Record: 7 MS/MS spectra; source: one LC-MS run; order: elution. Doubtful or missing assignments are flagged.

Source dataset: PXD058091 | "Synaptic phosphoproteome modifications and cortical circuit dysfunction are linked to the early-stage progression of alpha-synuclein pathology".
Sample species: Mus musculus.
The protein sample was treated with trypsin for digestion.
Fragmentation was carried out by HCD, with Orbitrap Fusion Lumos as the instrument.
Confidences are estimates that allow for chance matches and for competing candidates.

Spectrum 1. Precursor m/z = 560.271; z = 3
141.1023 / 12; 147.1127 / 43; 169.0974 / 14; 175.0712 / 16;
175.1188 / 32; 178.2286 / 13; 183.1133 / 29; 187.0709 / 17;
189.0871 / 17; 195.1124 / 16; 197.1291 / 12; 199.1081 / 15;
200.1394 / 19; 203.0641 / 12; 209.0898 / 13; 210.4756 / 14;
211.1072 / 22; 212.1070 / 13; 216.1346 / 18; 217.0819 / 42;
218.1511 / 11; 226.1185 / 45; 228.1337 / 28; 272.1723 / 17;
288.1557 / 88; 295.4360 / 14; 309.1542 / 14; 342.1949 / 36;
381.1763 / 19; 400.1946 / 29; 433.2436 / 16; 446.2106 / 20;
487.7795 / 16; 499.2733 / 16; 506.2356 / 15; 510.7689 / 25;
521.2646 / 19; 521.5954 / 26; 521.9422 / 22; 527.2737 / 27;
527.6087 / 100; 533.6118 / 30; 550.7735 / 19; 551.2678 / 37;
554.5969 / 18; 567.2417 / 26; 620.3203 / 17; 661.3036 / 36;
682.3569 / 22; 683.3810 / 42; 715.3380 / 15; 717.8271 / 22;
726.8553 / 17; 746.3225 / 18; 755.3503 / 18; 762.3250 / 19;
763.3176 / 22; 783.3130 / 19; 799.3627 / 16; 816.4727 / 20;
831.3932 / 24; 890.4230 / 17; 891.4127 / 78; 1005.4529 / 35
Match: RTS[+79.9663]TQENVHLSQAK (weak) / RTST[+79.9663]QENVHLSQAK (very weak) / RT[+79.9663]STQENVHLSQAK (very weak)
The doubt is over which residue is modified.
Peak assignments under the best match: 147.1127 y(1) | 200.1394 y(2)-H2O | 218.1511 y(2) | 342.1949 y(6)++ | 400.1946 b(7)-H3PO4++ | 433.2436 y(4) | 527.6087 prec-H3PO4+++ | 554.5969 prec-NH3+++ | 567.2417 b(9)++ | 683.3810 y(6) | 783.3130 b(6) | 799.3627 b(7)-H3PO4

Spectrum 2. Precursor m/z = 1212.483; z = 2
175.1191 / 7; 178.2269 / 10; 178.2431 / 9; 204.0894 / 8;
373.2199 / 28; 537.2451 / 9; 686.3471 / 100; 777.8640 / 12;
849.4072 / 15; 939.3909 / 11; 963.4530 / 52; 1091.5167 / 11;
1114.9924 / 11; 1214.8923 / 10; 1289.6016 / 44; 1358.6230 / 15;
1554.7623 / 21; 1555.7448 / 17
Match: SC[+57.0215]DELS[+79.9663]PVS[+79.9663]PTQGGYPSEPTR (weak) / S[+79.9663]C[+57.0215]DELSPVS[+79.9663]PTQGGYPSEPTR (very weak)
The doubt is over which residue is modified.
Peak assignments under the best match: 175.1191 y(1) | 373.2199 y(3) | 686.3471 y(6) | 849.4072 y(7) | 963.4530 y(9) | 1091.5167 y(10) | 1289.6016 y(12) | 1358.6230 y(13)-H3PO4 | 1554.7623 y(15)-H3PO4

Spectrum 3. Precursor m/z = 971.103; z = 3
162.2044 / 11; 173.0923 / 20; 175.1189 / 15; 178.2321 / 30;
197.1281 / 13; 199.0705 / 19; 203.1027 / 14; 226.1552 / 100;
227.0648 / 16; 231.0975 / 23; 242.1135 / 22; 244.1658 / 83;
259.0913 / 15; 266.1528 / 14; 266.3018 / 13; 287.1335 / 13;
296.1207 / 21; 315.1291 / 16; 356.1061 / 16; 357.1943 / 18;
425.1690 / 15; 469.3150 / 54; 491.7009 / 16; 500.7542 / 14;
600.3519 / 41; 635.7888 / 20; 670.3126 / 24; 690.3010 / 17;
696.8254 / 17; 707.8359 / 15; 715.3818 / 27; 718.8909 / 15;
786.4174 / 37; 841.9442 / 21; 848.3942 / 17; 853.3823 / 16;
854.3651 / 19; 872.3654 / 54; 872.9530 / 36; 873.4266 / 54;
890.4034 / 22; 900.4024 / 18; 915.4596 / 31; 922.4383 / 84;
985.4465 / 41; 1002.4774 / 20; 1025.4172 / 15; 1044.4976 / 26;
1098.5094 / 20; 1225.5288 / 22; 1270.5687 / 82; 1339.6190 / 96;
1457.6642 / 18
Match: QADSETKEIITEEPS[+79.9663]EEEADMPKPK (strong)
Peak assignments: 226.1552 y(2)-H2O | 244.1658 y(2) | 287.1335 a(3) | 315.1291 b(3) | 357.1943 int. MPK | 469.3150 y(4) | 600.3519 y(5) | 670.3126 y(12)-H3PO4++ | 715.3818 y(6) | 786.4174 y(7) | 872.3654 b(8)-NH3 | 915.4596 y(8) | 985.4465 b(9)-NH3 | 1002.4774 b(9) | 1044.4976 y(9) | 1339.6190 y(12)-H3PO4 | 1457.6642 b(13)-NH3

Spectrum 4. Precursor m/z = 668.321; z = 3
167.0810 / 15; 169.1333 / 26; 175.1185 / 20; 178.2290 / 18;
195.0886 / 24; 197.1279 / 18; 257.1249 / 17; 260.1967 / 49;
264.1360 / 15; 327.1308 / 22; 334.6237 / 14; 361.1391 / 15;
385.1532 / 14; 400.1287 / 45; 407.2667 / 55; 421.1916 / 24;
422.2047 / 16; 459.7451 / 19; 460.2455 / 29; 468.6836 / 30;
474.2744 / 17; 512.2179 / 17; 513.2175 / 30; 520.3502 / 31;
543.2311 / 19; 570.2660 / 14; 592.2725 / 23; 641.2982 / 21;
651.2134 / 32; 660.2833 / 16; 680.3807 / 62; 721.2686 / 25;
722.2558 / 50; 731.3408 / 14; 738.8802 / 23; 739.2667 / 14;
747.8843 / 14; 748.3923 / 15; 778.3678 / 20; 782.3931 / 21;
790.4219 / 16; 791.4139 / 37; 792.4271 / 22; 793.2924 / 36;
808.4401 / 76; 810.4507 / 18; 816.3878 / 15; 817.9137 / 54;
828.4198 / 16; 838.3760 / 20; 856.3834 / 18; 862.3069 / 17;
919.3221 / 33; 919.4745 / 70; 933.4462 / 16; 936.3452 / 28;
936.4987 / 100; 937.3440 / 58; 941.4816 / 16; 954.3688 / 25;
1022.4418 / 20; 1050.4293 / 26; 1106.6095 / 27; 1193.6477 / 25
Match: QRS[+79.9663]SEAASGIQQC[+57.0215]LFLK (weak) / QRSS[+79.9663]EAASGIQQC[+57.0215]LFLK (weak)
The doubt is over which residue is modified.
Peak assignments under the best match: 257.1249 int. QQ | 260.1967 y(2) | 334.6237 b(5)++ | 361.1391 b(6)-H2O++ | 407.2667 y(3) | 421.1916 int. C[+57.0215]LF | 468.6836 b(9)-H2O++ | 520.3502 y(4) | 570.2660 b(5)-H3PO4 | 641.2982 b(6)-H3PO4 | 651.2134 b(5)-NH3 | 680.3807 y(5) | 721.2686 b(6)-H2O | 722.2558 b(6)-NH3 | 791.4139 y(6)-NH3 | 793.2924 b(7)-NH3 | 808.4401 y(6) | 919.4745 y(7)-NH3 | 936.4987 y(7) | 937.3440 b(9)-NH3 | 954.3688 b(9) | 1050.4293 b(10)-NH3 | 1106.6095 y(9) | 1193.6477 y(10)

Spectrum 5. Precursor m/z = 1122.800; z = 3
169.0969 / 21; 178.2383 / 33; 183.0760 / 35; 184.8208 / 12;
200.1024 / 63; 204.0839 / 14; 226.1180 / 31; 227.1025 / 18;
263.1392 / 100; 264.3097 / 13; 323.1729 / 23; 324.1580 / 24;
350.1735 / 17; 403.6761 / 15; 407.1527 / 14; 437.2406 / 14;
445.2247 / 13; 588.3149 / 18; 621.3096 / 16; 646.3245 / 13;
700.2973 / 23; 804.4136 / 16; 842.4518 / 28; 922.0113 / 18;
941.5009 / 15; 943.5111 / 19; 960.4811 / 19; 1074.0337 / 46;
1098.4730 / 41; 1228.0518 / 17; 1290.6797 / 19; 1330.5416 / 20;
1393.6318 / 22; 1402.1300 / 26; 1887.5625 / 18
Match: no peptide assigned

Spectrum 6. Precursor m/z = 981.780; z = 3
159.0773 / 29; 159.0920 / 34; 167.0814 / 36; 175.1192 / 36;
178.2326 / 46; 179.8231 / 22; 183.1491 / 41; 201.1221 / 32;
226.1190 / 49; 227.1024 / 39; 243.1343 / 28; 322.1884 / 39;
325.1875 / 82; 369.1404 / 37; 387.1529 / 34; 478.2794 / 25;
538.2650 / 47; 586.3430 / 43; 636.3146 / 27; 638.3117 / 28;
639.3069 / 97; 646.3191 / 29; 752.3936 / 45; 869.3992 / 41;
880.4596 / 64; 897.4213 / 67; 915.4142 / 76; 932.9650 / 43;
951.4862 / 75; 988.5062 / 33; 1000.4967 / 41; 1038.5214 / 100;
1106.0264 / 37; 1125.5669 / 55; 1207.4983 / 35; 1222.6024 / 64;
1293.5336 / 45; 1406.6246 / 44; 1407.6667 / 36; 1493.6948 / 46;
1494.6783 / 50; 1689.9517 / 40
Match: TGLEQEEQPLNLSDS[+79.9663]PSSAQLTSEFR (very strong)
Peak assignments: 159.0773 b(2) | 175.1192 y(1) | 201.1221 int. LS | 226.1190 y(3)++ | 243.1343 int. LE | 322.1884 y(2) | 325.1875 int. PLN | 369.1404 int. EQE-H2O | 387.1529 int. EQE | 538.2650 y(4) | 639.3069 y(5) | 646.3191 y(12)-H3PO4++ | 752.3936 y(6) | 880.4596 y(7) | 915.4142 b(8) | 951.4862 y(8) | 1038.5214 y(9) | 1125.5669 y(10) | 1222.6024 y(11) | 1493.6948 y(14)-H3PO4

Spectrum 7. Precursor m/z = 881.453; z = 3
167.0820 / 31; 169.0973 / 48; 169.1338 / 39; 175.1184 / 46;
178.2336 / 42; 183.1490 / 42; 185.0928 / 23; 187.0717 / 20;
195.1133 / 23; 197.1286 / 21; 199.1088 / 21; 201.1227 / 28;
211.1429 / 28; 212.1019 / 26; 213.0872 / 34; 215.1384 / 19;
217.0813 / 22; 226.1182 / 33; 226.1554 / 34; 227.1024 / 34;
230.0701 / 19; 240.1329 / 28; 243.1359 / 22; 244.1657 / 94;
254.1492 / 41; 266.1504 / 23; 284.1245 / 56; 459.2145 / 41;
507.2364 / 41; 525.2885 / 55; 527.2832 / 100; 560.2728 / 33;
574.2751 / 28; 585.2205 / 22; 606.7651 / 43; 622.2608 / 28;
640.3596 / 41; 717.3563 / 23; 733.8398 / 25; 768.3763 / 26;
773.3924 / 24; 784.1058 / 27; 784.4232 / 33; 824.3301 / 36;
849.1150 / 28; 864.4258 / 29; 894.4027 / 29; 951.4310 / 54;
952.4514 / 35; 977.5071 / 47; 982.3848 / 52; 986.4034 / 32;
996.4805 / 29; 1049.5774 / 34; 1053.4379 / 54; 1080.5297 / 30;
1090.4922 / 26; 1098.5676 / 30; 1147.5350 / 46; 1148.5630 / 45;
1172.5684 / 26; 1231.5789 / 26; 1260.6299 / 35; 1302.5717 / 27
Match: IARLS[+79.9663]SGEGPVLANVSELELPADPK (weak) / IARLSS[+79.9663]GEGPVLANVSELELPADPK (weak)
The doubt is over which residue is modified.
Peak assignments under the best match: 226.1554 y(2)-H2O | 244.1657 y(2) | 254.1492 int. GPV | 284.1245 int. EGP | 525.2885 b(11)-H3PO4++ | 527.2832 y(5) | 574.2751 b(11)++ | 640.3596 y(6) | 894.4027 b(8) | 951.4310 b(9) | 1049.5774 b(11)-H3PO4 | 1098.5676 y(10) | 1147.5350 b(11) | 1260.6299 b(12)